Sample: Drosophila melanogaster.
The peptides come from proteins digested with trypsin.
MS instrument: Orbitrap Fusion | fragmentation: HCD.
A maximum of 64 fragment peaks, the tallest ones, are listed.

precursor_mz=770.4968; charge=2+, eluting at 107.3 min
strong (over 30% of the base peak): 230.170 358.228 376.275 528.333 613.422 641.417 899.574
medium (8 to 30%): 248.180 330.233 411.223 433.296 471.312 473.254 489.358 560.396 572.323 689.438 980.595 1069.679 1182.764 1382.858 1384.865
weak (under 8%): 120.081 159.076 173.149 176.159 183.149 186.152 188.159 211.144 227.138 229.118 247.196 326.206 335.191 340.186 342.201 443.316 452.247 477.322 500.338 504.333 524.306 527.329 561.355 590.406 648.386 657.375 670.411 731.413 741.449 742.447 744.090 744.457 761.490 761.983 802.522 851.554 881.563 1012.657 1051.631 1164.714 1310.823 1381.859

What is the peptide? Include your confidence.
  (tmt)-QLGIPLEAIK(tmt): 99%

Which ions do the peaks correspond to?
376.275 -> y1 +K(tmt); 489.358 -> y2 +I; 560.396 -> y3 +A; 689.438 -> y4 +E; 802.522 -> y5 +L; 899.574 -> y6 +P; 1012.657 -> y7 +I; 1069.679 -> y8 +G; 1182.764 -> y9 +L; 358.228 -> b1 +(tmt)-Q; 471.312 -> b2 +L; 528.333 -> b3 +G; 641.417 -> b4 +I; 851.554 -> b6 +PL; 980.595 -> b7 +E; 1051.631 -> b8 +A; 1164.714 -> b9 +I; 881.563 -> y6-H2O; 330.233 -> a1; 443.316 -> a2; 500.338 -> a3; 613.422 -> a4; 761.490 -> precursor-H2O 2+; 761.983 -> precursor-NH3 2+; 183.149 -> internal-IP-CO; 211.144 -> internal-IP; 340.186 -> internal-PLE; 411.223 -> internal-PLEA; 524.306 -> internal-PLEAI; 230.170 -> cleaved tag

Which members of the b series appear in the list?
b1, b2, b3, b4, b6, b7, b8 and b9.

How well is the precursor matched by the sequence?
The expected m/z is 770.4974, making the error -0.7 ppm.

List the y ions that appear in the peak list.
y1, y2, y3, y4, y5, y6, y7, y8 and y9.

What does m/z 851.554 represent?
The identity of the m/z 851.554 peak is b6: the first 6 residues (QLGIPL), charge 1+.